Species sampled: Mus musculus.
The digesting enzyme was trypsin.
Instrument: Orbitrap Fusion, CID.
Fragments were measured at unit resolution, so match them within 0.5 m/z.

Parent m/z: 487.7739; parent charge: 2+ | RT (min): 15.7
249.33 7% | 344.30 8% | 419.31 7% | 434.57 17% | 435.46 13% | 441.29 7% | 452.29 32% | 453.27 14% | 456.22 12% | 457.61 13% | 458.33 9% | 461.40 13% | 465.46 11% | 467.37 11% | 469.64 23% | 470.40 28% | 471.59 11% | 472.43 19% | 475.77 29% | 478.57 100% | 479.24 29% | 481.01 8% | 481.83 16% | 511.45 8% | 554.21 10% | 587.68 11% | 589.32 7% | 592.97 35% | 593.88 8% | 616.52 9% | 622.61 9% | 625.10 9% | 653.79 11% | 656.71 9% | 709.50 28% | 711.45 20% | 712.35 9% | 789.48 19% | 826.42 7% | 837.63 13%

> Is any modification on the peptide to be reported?
Yes, it is modified: a heavy SILAC label on R8.

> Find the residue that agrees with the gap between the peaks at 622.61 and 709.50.
Here the gap is 86.89, a match for serine (S) with its residue mass of 87.03.

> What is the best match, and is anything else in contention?
HQSVQLPR(+10.01) (confidence 98%)

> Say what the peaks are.
b2-NH3	249.33
y7 2+	419.31
b4	452.29
parent-H2O 2+	478.57
y5	622.61
y6	709.50
y7	837.63

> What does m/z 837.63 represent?
Ion: y7. m/z: 837.63. Corresponds to the last 7 residues (QSVQLPR), charge 1+.

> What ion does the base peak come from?
The peak at m/z 478.57 comes from parent-H2O 2+, that is, the whole peptide after loss of water.